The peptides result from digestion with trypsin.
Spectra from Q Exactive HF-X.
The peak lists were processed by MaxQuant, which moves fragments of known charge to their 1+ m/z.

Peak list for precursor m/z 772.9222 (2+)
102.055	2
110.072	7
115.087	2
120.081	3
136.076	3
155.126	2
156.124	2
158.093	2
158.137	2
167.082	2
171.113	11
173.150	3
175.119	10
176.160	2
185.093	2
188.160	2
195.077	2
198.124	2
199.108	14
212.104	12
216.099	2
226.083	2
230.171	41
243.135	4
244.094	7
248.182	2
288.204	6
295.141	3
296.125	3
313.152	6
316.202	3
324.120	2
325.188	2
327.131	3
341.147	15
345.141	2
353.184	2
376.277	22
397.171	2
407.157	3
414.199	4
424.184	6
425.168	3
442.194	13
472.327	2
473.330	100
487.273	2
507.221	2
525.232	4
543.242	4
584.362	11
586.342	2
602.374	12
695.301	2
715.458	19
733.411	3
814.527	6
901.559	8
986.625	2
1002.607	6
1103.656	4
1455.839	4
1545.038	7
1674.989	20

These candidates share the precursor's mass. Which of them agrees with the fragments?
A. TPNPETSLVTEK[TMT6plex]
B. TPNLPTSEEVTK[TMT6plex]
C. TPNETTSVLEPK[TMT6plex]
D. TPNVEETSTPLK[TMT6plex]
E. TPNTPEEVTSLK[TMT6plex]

C fits best. Count of matched b and y ions: 3 for A, 3 for B, 12 for C, 3 for D and 4 for E.

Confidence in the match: very high
Assignments: 102.055 [Imm-E], 171.113 [a_2], 199.108 [b_2], 212.104 [int. PN], 216.099 [int. NE-CO], 226.083 [int. NE-H2O], 230.171 [intact tag], 243.135 [int. LE], 244.094 [int. NE], 295.141 [b_3-H2O], 296.125 [b_3-NH3], 313.152 [b_3], 327.131 [int. NET-H2O], 341.147 [int. PNE], 345.141 [int. NET], 376.277 [y_1], 414.199 [a_4], 424.184 [b_4-H2O], 425.168 [b_4-NH3], 442.194 [b_4], 473.330 [y_2], 525.232 [b_5-H2O], 543.242 [b_5], 584.362 [y_3-H2O], 602.374 [y_3], 715.458 [y_4], 814.527 [y_5], 901.559 [y_6], 1002.607 [y_7], 1103.656 [y_8]